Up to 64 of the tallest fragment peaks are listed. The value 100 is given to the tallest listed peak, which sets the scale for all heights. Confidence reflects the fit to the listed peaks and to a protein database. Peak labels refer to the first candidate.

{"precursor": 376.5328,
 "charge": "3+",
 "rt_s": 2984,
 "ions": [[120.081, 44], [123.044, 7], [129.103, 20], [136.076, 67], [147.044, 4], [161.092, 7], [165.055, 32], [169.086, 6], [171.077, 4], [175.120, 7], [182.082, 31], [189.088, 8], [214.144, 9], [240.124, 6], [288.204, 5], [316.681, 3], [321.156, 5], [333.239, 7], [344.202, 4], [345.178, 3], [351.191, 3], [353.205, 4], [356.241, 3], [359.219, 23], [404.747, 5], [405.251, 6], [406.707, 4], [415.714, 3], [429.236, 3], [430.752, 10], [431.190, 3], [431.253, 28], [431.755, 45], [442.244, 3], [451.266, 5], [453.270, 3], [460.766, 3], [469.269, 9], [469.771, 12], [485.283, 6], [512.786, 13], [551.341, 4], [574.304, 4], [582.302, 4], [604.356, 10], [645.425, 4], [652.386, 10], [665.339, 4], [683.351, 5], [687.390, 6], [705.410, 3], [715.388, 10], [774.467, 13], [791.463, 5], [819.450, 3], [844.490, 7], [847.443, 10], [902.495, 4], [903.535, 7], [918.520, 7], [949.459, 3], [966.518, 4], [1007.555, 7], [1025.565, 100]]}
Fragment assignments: 182.08: y1 +Y, 356.24: b3 +RAK, 485.28: b4 +E, 316.68: b5++ +F, 847.44: b7 +TN, 715.39: b6-H2O, 415.71: b7-NH3++, 819.45: a7, 120.08: imm. F, 136.08: imm. Y
Match: RAKEFTNVY
Confidence: 99%
Calculated monoisotopic mass: 1126.5771 Da | Error: -0.5 ppm | Share of listed intensity explained: 26% | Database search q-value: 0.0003 | From protein: Polyadenylate-binding protein 1 (PABPC1, P11940) | Protein positions: 186-194 | Organism: Homo sapiens | Order not fixed by the main ion series: R1-K3, T6-N7

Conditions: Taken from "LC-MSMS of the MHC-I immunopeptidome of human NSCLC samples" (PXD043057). Species: Homo sapiens. Conditions of this sample: material: lung tumor tissue; clinical group: non-small cell lung carcinoma; extract: MHC class I immunoprecipitation (W6/32), eluted peptides. The analysis was done without digesting the sample with a protease. Data acquired on orbitrap.